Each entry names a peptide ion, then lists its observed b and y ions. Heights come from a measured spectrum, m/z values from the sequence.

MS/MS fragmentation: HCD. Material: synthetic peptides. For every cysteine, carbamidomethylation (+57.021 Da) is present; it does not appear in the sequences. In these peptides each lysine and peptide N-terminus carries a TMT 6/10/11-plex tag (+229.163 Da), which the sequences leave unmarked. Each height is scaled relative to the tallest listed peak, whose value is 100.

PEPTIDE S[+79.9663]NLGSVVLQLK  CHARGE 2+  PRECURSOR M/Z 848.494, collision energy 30
* 1320.713 15 b10
* 1299.820 27 y10
* 1207.629 20 b9
* 1185.777 15 y9
* 1079.570 19 b8
* 1072.693 55 y8
* 1015.671 21 y7
* 966.486 35 b7
* 928.639 21 y6
* 867.417 12 b6
* 829.571 52 y5
* 768.349 6 b5
* 730.502 60 y4
* 681.317 20 b4
* 624.296 46 b3
* 617.418 61 y3
* 511.211 13 b2
* 489.360 60 y2
* 397.169 55 b1
* 376.276 100 y1

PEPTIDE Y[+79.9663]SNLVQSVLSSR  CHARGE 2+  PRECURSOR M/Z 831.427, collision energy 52
* 1014.486 2 b6
* 988.579 1 y9
* 886.427 11 b5
* 875.495 2 y8
* 787.359 42 b4
* 776.426 4 y7
* 674.275 100 b3
* 648.367 5 y6
* 561.336 5 y5
* 560.232 18 b2
* 473.200 41 b1
* 462.267 10 y4
* 349.183 13 y3
* 262.151 16 y2
* 175.119 61 y1

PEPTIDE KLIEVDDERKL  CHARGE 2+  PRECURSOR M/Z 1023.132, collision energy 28
* 1458.837 7 y10
* 1400.804 5 b8
* 1345.752 7 y9
* 1271.761 62 b7
* 1232.668 6 y8
* 1156.734 40 b6
* 1103.626 11 y7
* 1041.707 6 b5
* 1004.557 9 y6
* 957.585 14 b10^2
* 942.639 16 b4
* 889.530 47 y5
* 813.596 9 b3
* 778.956 7 b9^2
* 774.503 100 y4
* 700.512 9 b2
* 645.461 15 y3
* 587.428 15 b1
* 489.360 4 y2

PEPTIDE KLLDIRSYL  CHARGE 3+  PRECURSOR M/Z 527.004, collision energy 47
* 992.578 2 y8
* 928.623 2 b4
* 879.493 3 y7
* 766.409 3 y6
* 700.512 1 b2
* 651.382 40 y5
* 587.428 2 b1
* 538.298 33 y4
* 521.357 6 b5^2
* 464.815 100 b4^2
* 407.302 11 b3^2
* 350.760 14 b2^2
* 295.165 4 y2
* 294.218 14 b1^2
* 132.102 5 y1

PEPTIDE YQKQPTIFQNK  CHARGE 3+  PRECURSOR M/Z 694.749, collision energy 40
* 1204.709 8 b6
* 1076.630 35 y7
* 1006.609 16 b4
* 979.577 13 y6
* 878.550 32 b3
* 845.506 8 y10^2
* 796.964 6 b9^2
* 781.477 7 y9^2
* 765.446 70 y4
* 732.934 12 b8^2
* 659.400 27 b7^2
* 618.377 49 y3
* 602.858 79 b6^2
* 552.334 9 b5^2
* 521.292 36 b2
* 503.808 100 b4^2
* 490.319 100 y2
* 439.779 49 b3^2
* 393.234 44 b1
* 376.276 51 y1

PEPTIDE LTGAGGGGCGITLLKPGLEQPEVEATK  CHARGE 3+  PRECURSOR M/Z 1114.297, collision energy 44
* 1526.826 10 y12
* 1457.798 16 b14
* 1344.714 25 b13
* 1231.630 51 b12
* 1130.583 53 b11
* 1017.498 98 b10
* 1002.567 68 y7
* 960.477 52 b9
* 908.032 10 b15^2
* 905.514 7 y6
* 800.446 35 b8
* 776.472 28 y5
* 743.425 33 b7
* 686.403 37 b6
* 677.403 39 y4
* 629.382 39 b5
* 572.361 52 b4
* 548.361 71 y3
* 501.323 63 b3
* 477.323 58 y2
* 444.302 52 b2
* 376.276 78 y1
* 343.254 100 b1

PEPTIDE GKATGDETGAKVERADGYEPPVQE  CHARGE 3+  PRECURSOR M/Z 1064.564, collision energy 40
* 1312.200 12 b19^2
* 1247.679 3 b18^2
* 1166.147 4 b17^2
* 1137.636 23 b16^2
* 1117.625 6 b7
* 1080.123 2 b15^2
* 1044.604 3 b14^2
* 988.583 38 b6
* 966.554 6 b13^2
* 873.556 2 b5
* 852.498 8 b11^2
* 816.534 4 b4
* 715.487 8 b3
* 644.450 13 b2
* 638.351 2 b9^2
* 609.840 4 b8^2
* 569.293 100 y5
* 559.316 4 b7^2
* 494.795 21 b6^2
* 472.240 21 y4
* 375.187 2 y3
* 287.192 4 b1
* 276.119 20 y2
* 148.060 3 y1

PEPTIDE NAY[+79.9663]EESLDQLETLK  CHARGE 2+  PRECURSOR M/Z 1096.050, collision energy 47
* 1231.508 7 b8
* 1116.481 2 b7
* 1003.397 3 b6
* 916.365 12 b5
* 832.534 3 y5
* 787.323 15 b4
* 719.450 6 y4
* 658.280 21 b3
* 590.407 14 y3
* 489.360 17 y2
* 415.250 59 b2
* 376.276 57 y1
* 344.213 100 b1

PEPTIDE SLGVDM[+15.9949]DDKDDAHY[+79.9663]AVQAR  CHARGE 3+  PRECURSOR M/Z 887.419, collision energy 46
* 1225.500 3 y10
* 1172.528 5 y18^2
* 1110.473 15 y9
* 995.446 30 y8
* 924.409 9 y7
* 833.406 5 b11^2
* 791.882 3 y11^2
* 787.350 10 y6
* 701.403 55 b5
* 586.376 26 b4
* 555.740 3 y9^2
* 544.320 21 y5
* 487.308 59 b3
* 473.283 20 y4
* 462.708 2 y7^2
* 430.286 44 b2
* 374.215 21 y3
* 317.202 100 b1
* 246.156 27 y2
* 175.119 62 y1

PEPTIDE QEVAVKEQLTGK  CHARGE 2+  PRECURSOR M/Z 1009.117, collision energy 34
* 1641.958 11 b11
* 1584.936 13 b10
* 1530.962 19 y10
* 1483.888 25 b9
* 1431.894 53 y9
* 1370.804 33 b8
* 1360.856 18 y8
* 1261.788 55 y7
* 1242.746 38 b7
* 1113.703 45 b6
* 904.530 44 y6
* 830.506 24 y11^2
* 821.482 5 b11^2
* 792.972 10 b10^2
* 775.488 29 y5
* 765.985 16 y10^2
* 756.445 57 b5
* 742.448 19 b9^2
* 716.450 19 y9^2
* 685.906 24 b8^2
* 680.932 21 y8^2
* 657.377 95 b4
* 647.429 30 y4
* 631.398 15 y7^2
* 621.877 12 b7^2
* 586.340 73 b3
* 557.355 7 b6^2
* 534.345 42 y3
* 487.271 100 b2
* 433.297 53 y2
* 376.276 44 y1
* 358.229 96 b1

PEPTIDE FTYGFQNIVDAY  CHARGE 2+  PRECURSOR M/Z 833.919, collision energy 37
* 1414.720 2 b10
* 1299.693 2 b9
* 1200.625 8 b8
* 1087.541 81 b7
* 973.498 53 b6
* 845.440 62 b5
* 698.371 100 b4
* 641.350 22 b3
* 478.286 13 b2
* 377.239 8 b1
* 253.118 6 y2
* 182.081 13 y1

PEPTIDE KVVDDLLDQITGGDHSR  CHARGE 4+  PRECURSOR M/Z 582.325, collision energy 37
* 1356.814 3 b8
* 1128.703 2 b6
* 1085.497 2 y10
* 1015.619 2 b5
* 970.470 2 y9
* 842.411 11 y8
* 742.940 36 b9^2
* 729.327 67 y7
* 678.911 94 b8^2
* 628.280 38 y6
* 621.397 41 b7^2
* 587.428 1 b1
* 571.258 8 y5
* 564.855 98 b6^2
* 514.237 2 y4
* 508.313 100 b5^2
* 450.800 15 b4^2
* 421.709 1 y8^2
* 399.210 27 y3
* 393.286 4 b3^2
* 365.167 14 y7^2
* 343.752 3 b2^2
* 314.644 9 y6^2
* 294.218 1 b1^2
* 286.133 3 y5^2
* 262.151 4 y2
* 200.109 2 y3^2
* 175.119 5 y1